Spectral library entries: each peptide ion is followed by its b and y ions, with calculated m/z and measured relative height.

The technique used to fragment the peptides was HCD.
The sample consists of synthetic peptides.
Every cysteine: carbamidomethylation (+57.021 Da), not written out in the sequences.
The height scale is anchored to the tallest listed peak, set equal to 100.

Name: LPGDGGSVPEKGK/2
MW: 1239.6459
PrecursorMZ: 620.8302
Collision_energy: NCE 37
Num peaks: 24
147.113 7 y1
204.134 31 y2
211.144 10 b2
268.166 2 b3
332.229 28 y3
383.193 5 b4
429.738 2 y9++
440.214 1 b5
461.272 4 y4
487.251 3 y10++
497.235 1 b6
515.762 3 y11++
558.325 100 y5
564.288 72 y12++
584.267 2 b7
657.393 8 y6
683.336 4 b8
744.425 6 y7
801.446 7 y8
858.468 19 y9
909.431 1 b10
973.495 13 y10
1030.516 45 y11
1127.569 8 y12

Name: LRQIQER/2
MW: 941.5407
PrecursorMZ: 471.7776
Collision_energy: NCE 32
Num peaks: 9
175.119 100 y1
270.192 9 b2
398.251 7 b3
432.220 10 y3
511.335 24 b4
545.304 10 y4
639.394 13 b5
673.363 65 y5
768.436 44 b6

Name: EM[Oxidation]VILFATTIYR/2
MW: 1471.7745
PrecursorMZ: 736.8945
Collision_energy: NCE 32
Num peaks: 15
175.119 8 y1
277.085 46 b2
338.182 5 y2
376.154 37 b3
451.266 4 y3
489.238 11 b4
552.314 6 y4
602.322 2 b5
653.362 18 y5
724.399 43 y6
749.390 1 b6
871.467 90 y7
984.551 100 y8
1097.635 45 y9
1196.704 28 y10

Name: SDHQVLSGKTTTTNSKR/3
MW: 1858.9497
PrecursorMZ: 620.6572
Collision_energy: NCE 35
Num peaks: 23
175.119 76 y1
340.125 57 b3
390.246 10 y3
404.220 7 y7++
454.743 10 y8++
468.184 84 b4
504.289 22 y4
547.302 12 y10++
567.252 57 b5
590.818 18 y11++
605.337 47 y5
647.360 22 y12++
680.336 22 b6
696.894 21 y13++
706.384 69 y6
760.923 13 y14++
767.368 8 b7
807.432 86 y7
824.390 10 b8
908.480 100 y8
1036.575 6 y9
1093.596 7 y10
1180.628 18 y11

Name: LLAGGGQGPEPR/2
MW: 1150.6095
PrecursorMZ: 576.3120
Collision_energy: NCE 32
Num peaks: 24
175.119 1 y1
227.175 32 b2
272.172 19 y2
298.213 3 b3
342.177 1 y6++
355.234 1 b4
370.688 1 y7++
399.199 1 y8++
401.214 1 y3
412.255 1 b5
427.709 2 y9++
463.228 6 y10++
469.277 1 b6
498.267 7 y4
519.770 2 y11++
555.289 19 y5
597.336 1 b7
683.347 4 y6
740.369 6 y7
797.390 11 y8
854.411 43 y9
880.452 1 b10
925.449 100 y10
1038.533 5 y11

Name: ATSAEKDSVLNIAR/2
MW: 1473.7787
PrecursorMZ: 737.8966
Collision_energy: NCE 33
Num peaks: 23
173.092 11 b2
175.119 26 y1
246.156 14 y2
260.124 3 b3
331.161 8 b4
359.240 3 y3
460.204 10 b5
473.283 17 y4
508.298 24 y9++
572.820 11 y10++
586.367 33 y5
608.338 14 y11++
651.854 38 y12++
685.436 13 y6
702.378 18 y13++
703.326 11 b7
772.468 57 y7
790.358 3 b8
887.495 100 y8
1015.589 55 y9
1144.632 31 y10
1215.669 7 y11
1302.701 11 y12

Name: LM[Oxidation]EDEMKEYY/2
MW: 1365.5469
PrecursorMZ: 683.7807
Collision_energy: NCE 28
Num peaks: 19
182.081 91 y1
261.127 75 b2
345.145 62 y2
390.169 21 b3
505.196 12 b4
511.712 28 b8++
593.244 18 b9++
602.282 41 y4
627.239 21 y9++
634.239 16 b5
733.323 24 y5
765.279 18 b6
862.365 21 y6
893.374 13 b7
977.392 38 y7
1022.417 62 b8
1106.435 100 y8
1185.480 29 b9
1253.470 20 y9

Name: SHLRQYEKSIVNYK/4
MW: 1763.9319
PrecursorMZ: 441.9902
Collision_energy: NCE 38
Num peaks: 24
147.113 59 y1
225.098 100 b2
247.645 6 b4++
262.147 2 y4++
310.176 74 y2
311.675 17 b5++
338.182 14 b3
348.186 10 b8+++
393.206 14 b6++
424.219 57 y3
457.728 19 b7++
494.283 11 b4
514.288 4 y12+++
521.775 19 b8++
523.287 48 y4
565.291 23 b9++
621.833 3 b10++
622.342 11 b5
636.372 9 y5
723.404 9 y6
785.405 10 b6
851.499 2 y7
914.448 22 b7
1042.543 3 b8

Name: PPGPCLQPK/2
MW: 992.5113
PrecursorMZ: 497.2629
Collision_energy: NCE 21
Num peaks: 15
147.113 2 y1
195.113 3 b2
244.166 39 y2
252.134 1 b3
371.699 2 y6++
372.224 1 y3
400.210 9 y7++
448.737 100 y8++
509.218 3 b5
622.302 5 b6
645.339 1 y5
742.392 1 y6
750.360 49 b7
799.413 13 y7
896.466 21 y8